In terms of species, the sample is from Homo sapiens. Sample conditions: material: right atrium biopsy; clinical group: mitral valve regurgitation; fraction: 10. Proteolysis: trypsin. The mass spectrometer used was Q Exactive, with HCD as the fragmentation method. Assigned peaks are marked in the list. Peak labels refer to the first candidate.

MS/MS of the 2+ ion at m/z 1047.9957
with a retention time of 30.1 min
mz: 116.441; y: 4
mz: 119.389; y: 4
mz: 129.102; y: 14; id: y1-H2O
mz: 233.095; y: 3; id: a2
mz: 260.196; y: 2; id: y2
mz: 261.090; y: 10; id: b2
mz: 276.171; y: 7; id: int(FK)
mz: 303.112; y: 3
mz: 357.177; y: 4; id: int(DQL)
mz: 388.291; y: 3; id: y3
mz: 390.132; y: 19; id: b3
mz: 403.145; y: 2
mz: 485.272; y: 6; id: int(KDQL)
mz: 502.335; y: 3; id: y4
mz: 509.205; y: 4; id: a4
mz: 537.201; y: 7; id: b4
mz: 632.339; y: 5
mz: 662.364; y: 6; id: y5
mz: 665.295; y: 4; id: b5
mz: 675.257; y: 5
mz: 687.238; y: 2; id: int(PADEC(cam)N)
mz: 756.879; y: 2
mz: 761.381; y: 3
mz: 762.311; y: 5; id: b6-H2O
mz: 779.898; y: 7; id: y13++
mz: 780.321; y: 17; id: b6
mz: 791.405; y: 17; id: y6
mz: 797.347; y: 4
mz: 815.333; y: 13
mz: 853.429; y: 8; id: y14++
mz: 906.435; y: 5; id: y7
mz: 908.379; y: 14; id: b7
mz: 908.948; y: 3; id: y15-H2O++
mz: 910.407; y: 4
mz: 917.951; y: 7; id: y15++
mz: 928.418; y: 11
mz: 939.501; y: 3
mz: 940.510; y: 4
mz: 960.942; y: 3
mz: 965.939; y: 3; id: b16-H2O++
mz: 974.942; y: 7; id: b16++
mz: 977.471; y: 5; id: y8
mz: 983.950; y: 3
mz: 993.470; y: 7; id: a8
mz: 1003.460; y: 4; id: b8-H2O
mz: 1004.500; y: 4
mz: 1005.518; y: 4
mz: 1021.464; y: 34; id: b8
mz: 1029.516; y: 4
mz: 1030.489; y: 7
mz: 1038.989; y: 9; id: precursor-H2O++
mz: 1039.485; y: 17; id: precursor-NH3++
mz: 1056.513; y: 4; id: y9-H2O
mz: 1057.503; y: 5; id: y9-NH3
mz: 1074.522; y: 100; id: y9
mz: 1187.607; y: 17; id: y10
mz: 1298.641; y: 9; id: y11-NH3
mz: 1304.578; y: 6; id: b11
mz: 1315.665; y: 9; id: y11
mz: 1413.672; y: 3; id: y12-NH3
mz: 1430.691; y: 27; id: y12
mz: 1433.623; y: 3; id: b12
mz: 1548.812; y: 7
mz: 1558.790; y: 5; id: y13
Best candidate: MEEFKDQLPADEC(cam)NKLK
Confidence: 0.99
PTMs: carbamidomethylation on C13
Molecular formula: C89H143N23O31S2
Mass error: +0.3 ppm
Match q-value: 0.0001
From protein: Stress-70 protein, mitochondrial (HSPA9, P38646)
Position in protein: 596-612
Measured neutral mass: 2093.977 Da
Residues whose order the peaks leave open: M1-E2